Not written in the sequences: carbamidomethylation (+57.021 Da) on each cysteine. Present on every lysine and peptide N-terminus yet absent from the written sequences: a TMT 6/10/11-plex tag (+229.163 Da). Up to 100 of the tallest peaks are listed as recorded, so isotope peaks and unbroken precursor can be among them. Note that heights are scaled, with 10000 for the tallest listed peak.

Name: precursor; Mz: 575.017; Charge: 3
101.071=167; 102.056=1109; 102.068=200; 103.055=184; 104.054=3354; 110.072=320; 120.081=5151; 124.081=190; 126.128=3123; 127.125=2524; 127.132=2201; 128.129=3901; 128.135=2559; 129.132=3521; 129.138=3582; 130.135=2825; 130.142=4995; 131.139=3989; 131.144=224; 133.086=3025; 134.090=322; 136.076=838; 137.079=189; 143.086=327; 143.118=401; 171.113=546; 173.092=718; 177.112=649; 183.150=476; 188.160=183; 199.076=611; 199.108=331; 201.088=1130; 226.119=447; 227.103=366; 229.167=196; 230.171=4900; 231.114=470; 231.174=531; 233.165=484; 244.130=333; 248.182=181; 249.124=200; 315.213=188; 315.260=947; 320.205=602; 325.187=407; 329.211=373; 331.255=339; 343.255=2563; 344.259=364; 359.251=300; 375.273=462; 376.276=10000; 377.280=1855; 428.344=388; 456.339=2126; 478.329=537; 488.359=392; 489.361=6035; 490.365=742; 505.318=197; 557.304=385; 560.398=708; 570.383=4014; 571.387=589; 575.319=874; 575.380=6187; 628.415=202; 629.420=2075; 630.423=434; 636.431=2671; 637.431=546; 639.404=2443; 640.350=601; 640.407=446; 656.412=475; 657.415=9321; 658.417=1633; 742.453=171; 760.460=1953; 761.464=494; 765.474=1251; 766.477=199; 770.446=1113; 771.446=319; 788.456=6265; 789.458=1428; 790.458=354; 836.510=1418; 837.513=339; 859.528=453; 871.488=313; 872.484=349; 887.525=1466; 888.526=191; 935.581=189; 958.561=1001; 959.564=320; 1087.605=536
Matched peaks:
m/z 376.276: y1 +K
m/z 489.361: y2 +L
m/z 636.431: y3 +F
m/z 765.474: y4 +E
m/z 836.510: y5 +A
m/z 935.581: y6 +V
m/z 343.255: b1 +L
m/z 456.339: b2 +I
m/z 570.383: b3 +N
m/z 657.415: b4 +S
m/z 788.456: b5 +M
m/z 887.525: b6 +V
m/z 958.561: b7 +A
m/z 1087.605: b8 +E
m/z 359.251: y1-NH3
m/z 639.404: b4-H2O
m/z 770.446: b5-H2O
m/z 315.260: a1
m/z 428.344: a2
m/z 629.420: a4
m/z 760.460: a5
m/z 859.528: a6
m/z 143.118: int(VA-CO)
m/z 171.113: int(VA)
m/z 173.092: int(AE-CO)
m/z 201.088: int(AE)
m/z 102.056: imm(E)
m/z 104.054: imm(M)
m/z 120.081: imm(F)
m/z 230.171: intact tag
m/z 126.128: reporter
m/z 127.125: reporter
m/z 127.132: reporter
m/z 128.129: reporter
m/z 128.135: reporter
m/z 129.132: reporter
m/z 129.138: reporter
m/z 130.135: reporter
m/z 130.142: reporter
m/z 131.139: reporter
m/z 131.144: reporter
m/z 231.174: intact tag isotope
m/z 344.259: b1 isotope
m/z 377.280: y1 isotope
m/z 490.365: y2 isotope
m/z 571.387: b3 isotope
m/z 630.423: a4 isotope
m/z 637.431: y3 isotope
m/z 640.407: b4-H2O isotope
m/z 658.417: b4 isotope
m/z 761.464: a5 isotope
m/z 766.477: y4 isotope
m/z 771.446: b5-H2O isotope
m/z 789.458: b5 isotope
m/z 790.458: b5 2nd isotope
m/z 837.513: y5 isotope
m/z 888.526: b6 isotope
m/z 959.564: b7 isotope
Top candidate: LINSMVAEFLK (almost certain)
Elemental formula: C74[13C]8H137N15[15N]2O20S
Theoretical neutral mass: 1722.0156 Da
Matched intensity: 83%
Cleavages seen: 10 of 10
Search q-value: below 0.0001
Protein match: Adenylyl cyclase-associated protein 2 (Cap2, Q9CYT6)
Observed mass: 1722.029 Da
Residues the ladder does not order: none

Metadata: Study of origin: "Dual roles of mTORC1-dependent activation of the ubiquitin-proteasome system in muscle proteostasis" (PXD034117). The sample was obtained from Mus musculus. Sample details: material: skeletal muscle. Proteins were cut into peptides with trypsin. The instrument was Q Exactive HF.